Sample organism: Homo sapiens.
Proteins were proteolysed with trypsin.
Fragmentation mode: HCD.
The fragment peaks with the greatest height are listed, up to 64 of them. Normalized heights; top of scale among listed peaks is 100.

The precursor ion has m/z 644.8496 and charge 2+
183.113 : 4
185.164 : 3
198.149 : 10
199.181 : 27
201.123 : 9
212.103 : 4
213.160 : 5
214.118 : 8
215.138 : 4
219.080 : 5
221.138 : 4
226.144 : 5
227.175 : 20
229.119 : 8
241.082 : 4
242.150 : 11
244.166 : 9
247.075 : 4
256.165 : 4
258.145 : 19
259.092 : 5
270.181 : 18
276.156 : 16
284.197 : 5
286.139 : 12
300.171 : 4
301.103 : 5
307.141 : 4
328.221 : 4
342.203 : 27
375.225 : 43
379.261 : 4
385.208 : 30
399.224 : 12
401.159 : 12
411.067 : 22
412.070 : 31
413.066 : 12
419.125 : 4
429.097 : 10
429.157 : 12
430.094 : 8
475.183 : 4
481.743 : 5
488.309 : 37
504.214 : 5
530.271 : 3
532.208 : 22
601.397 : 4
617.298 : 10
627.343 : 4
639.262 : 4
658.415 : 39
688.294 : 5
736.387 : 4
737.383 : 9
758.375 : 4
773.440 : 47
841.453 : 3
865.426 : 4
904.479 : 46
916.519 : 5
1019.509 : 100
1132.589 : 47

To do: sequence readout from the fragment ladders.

For the precursor at m/z 644.8496 in charge state 2+, the neutral mass is 1287.685 Da.

y-ion ladder, read starting at the C-terminus, from H2O plus a proton (19.018):
y2 276.156: +257.138 = possibly E + K, or R + T (order not shown)
y3 375.225: +99.069 = V
y4 488.309: +113.084 = L/I
y5 601.397: +113.088 = L/I
y6 658.415: +57.018 = G
y7 773.440: +115.025 = D
y8 904.479: +131.039 = M
y9 1019.509: +115.030 = D
y10 1132.589: +113.080 = L/I
Last y -> MH+ (whole peptide): 156.10 = possibly R, or G + V (order not shown)

The b ions, taken from the N-terminus, build up from a proton (1.007):
b2 270.181: +269.174 = possibly L/I + R (order not shown)
b3 385.208: +115.027 = D
b? 688.294: +303.086 = a gap, left open

Result: {156.10}LDMDGLLV{257.138}, incomplete where a mass is shown. L = Leu or Ile.

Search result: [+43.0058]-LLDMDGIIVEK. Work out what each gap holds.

The gap of 156.10 is [+43.0058]-L, calculated 156.090.
The gap of 257.138 is EK, calculated 257.138.
Total: 1287.674 Da calculated, 1287.685 Da from the precursor.

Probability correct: 99%
Annotation:
1019.509  y(9)
773.440  y(7)
1132.589  y(10)
904.479  y(8)
375.225  y(3)
658.415  y(6)
488.309  y(4)
385.208  b(3)
199.181  int II-CO
342.203  int IVE
227.175  int II
258.145  y(2)-H2O
270.181  b(2)
276.156  y(2)
286.139  int DGI
399.224  int DGII
201.123  int LD-CO
229.119  int LD
219.080  int DM-CO
213.160  int IV
688.294  b(6)
284.197  int GII
601.397  y(5)
247.075  int DM
419.125  int DMDG
475.183  int LDMD
185.164  int IV-CO